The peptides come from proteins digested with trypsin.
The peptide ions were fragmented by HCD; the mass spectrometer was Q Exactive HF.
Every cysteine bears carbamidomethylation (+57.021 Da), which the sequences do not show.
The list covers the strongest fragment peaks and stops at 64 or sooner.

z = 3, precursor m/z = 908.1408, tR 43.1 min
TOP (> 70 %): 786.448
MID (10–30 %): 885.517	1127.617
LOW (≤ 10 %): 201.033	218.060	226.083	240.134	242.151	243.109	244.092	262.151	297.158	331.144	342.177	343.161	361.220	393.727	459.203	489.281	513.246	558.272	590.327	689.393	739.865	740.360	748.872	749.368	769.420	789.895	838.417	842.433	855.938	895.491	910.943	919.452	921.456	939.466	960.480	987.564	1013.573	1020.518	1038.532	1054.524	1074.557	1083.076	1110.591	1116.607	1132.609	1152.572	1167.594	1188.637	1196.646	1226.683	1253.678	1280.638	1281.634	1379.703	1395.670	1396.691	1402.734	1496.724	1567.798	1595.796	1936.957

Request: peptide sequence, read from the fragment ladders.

Neutral mass 2721.401 Da (precursor m/z 908.1408, 3+).

The y ions, taken from the C-terminus, build up from water plus a proton (19.018):
y2 262.151: +243.133 = a gap that may be D + K, or R + S (this step gives no order)
y3 361.220: +99.069 = V
y4 489.281: +128.061 = Q
y5 590.327: +101.046 = T
y6 689.393: +99.066 = V
y7 786.448: +97.055 = P
y8 885.517: +99.069 = V
y9 1013.573: +128.056 = Q
y10 1127.617: +114.044 = N
y11 1226.683: +99.066 = V
MH+ exceeds the last y ion by 1495.72, corresponding to a stretch of undetermined residues

We read the b series from the N-terminus, starting from a proton (1.007):
b2 218.060: +217.053 = a gap that may be C(+57.02) + G (this step gives no order)
b3 331.144: +113.084 = L/I
b4 459.203: +128.059 = Q
b5 558.272: +99.069 = V
b ion 842.433: +284.161 = a gap that may be Q + R (this step gives no order)
b ion 1167.594: +325.161 = a stretch of undetermined residues
b ion 1281.634: +114.040 = N
b ion 1395.670: +114.036 = N
b ion 1496.724: +101.054 = T
b ion 1595.796: +99.072 = V
b ion 1936.957: +341.161 = a stretch of undetermined residues

Together the steps give <217.053>LQV<284.161><325.161>NNTVNQVPVTQV<243.133>, with each open stretch written as its mass. I and L are not distinguished.

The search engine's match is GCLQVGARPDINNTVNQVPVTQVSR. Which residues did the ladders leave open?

217.053 Da is GC[+57.0215], whose residues add up to 217.052.
284.161 Da is GAR, whose residues add up to 284.160.
325.161 Da is PDI, whose residues add up to 325.164.
243.133 Da is SR, whose residues add up to 243.133.
Peptide mass: 2721.398 Da (calculated).

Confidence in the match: secure, 99%
Peak identities:
* 218.060 = b2
* 242.151 = LQ internal
* 243.109 = NQ internal
* 262.151 = y2
* 331.144 = b3
* 342.177 = INN internal
* 343.161 = DIN internal
* 361.220 = y3
* 393.727 = y7^2
* 459.203 = b4
* 489.281 = y4
* 558.272 = b5
* 590.327 = y5
* 689.393 = y6
* 739.865 = b14-18^2
* 740.360 = b14-17^2
* 748.872 = b14^2
* 749.368 = b14^2+i
* 769.420 = y7-17
* 786.448 = y7
* 789.895 = b15-17^2
* 842.433 = b8
* 885.517 = y8
* 910.943 = b17-17^2
* 919.452 = b17^2
* 960.480 = b18-17^2
* 1013.573 = y9
* 1074.557 = y20-17^2
* 1083.076 = y20^2
* 1110.591 = y10-17
* 1127.617 = y10
* 1132.609 = y21^2
* 1167.594 = b11
* 1196.646 = y22^2
* 1226.683 = y11
* 1281.634 = b12
* 1395.670 = b13
* 1496.724 = b14
* 1567.798 = a15
* 1595.796 = b15
* 1936.957 = b18